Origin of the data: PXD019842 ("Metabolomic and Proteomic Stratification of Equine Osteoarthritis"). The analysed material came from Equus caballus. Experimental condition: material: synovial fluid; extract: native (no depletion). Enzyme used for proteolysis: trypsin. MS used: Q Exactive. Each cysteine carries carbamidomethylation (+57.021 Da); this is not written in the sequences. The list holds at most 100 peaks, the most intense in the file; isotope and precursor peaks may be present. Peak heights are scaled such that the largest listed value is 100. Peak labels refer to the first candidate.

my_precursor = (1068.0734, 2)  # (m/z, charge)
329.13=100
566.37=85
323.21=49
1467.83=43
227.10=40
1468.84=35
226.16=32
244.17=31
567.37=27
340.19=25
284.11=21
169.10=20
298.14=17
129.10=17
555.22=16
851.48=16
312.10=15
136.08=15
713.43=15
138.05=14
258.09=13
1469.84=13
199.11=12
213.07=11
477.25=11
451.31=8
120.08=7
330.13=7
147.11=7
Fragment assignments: [(147.11, "y1 +K"), (244.17, "y2 +P"), (566.37, "y5 +PPK"), (713.43, "y6 +F"), (1467.83, "y14"), (258.09, "b2 +CP"), (329.13, "b3 +A"), (555.22, "b5 +PE"), (129.10, "y1-H2O"), (226.16, "y2-H2O"), (451.31, "y4-H2O"), (169.10, "internal-PA"), (199.11, "internal-PE-CO"), (227.10, "internal-PE"), (298.14, "internal-APE"), (323.21, "internal-PPK"), (340.19, "internal-PEL"), (120.08, "imm. F"), (330.13, "b3 isotope"), (567.37, "y5 isotope"), (1468.84, "y14 isotope"), (1469.84, "y14 2nd isotope")]
First choice: CPAPELPGGPSVFIFPPKPK
Assignment confidence: good
Molecular formula: C102H155N23O25S; Calculated mass: 2134.1285 Da; Matched intensity: 86%; Bonds covered: 8 of 19; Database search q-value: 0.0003; Order not shown by the fragments: C1-P2, P4-E5, P7-I14, P16-K18